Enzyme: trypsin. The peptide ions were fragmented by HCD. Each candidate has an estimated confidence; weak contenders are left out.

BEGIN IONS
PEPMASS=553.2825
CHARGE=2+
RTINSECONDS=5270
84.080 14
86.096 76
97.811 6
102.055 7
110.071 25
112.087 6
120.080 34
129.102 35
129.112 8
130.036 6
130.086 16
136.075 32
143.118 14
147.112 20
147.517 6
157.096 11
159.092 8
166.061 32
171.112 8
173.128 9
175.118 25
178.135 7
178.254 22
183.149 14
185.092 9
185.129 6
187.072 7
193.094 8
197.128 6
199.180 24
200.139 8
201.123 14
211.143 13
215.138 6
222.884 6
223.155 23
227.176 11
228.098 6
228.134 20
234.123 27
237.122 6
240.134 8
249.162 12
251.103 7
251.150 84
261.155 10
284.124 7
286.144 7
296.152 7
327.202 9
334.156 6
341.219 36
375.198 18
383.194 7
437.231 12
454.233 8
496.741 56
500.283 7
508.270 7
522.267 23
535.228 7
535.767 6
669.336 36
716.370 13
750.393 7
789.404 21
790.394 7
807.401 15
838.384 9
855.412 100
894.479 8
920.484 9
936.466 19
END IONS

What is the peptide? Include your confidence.
LHWFFNGGK
Assignment confidence: very high, 99%
Competing matches: nothing close

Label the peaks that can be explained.
imm. K-NH3 = 84.08, imm. L/I = 86.10, imm. H = 110.07, imm. F = 120.08, y1-H2O+ = 129.10, y1-NH3+ = 130.09, y1+ = 147.11, imm. W = 159.09, a2+ = 223.16, b2+ = 251.15, y3+ = 261.16, int(WF) = 334.16, y4+ = 375.20, b3+ = 437.23, y8++ = 496.74, y5+ = 522.27, y6+ = 669.34, y7-NH3+ = 838.38, y7+ = 855.41

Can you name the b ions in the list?
b2 and b3.

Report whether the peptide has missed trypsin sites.
The peptide contains none.

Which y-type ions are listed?
y1, y3, y4, y5, y6, y7 and y8.

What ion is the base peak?
m/z 855.412 is due to y7+, that is, the last 7 residues (WFFNGGK), charge 1+.